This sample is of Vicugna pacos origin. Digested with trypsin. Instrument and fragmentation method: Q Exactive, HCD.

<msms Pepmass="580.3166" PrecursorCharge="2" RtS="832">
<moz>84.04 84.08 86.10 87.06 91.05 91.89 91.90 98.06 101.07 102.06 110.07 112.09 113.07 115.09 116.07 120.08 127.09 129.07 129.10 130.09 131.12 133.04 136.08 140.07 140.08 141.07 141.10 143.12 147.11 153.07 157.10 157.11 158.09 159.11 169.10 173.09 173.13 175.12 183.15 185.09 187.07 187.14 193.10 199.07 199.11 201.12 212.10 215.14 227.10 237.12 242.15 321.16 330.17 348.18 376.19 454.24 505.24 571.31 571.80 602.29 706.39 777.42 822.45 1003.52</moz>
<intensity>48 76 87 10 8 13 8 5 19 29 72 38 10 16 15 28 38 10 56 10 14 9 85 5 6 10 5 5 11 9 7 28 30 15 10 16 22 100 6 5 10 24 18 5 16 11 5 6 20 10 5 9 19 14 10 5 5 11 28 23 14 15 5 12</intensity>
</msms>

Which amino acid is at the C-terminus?
R = arginine.

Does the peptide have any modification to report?
Yes. On the peptide: deamidation on Q3.

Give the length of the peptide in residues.
It has 10 residues.

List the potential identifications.
- RPQ(deam)APITGYR	firm

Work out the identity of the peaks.
175.12 is y1, 86.10 is imm(L/I), 136.08 is imm(Y), 112.09 is imm(R-17), 158.09 is y1-17, 571.80 is prec-17^2+, 157.11 is y1-18, 777.42 is y7, 706.39 is y6, 1003.52 is y9, 571.31 is prec-18^2+, 321.16 is y2-17, 822.45 is b8, 454.24 is b4

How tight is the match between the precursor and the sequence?
theoretical_mz=580.3146; error=+3.5 ppm.

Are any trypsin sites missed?
Count: 0.

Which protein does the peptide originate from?
Fibronectin (FN1, A0A6I9IDC7), residues 833 to 842.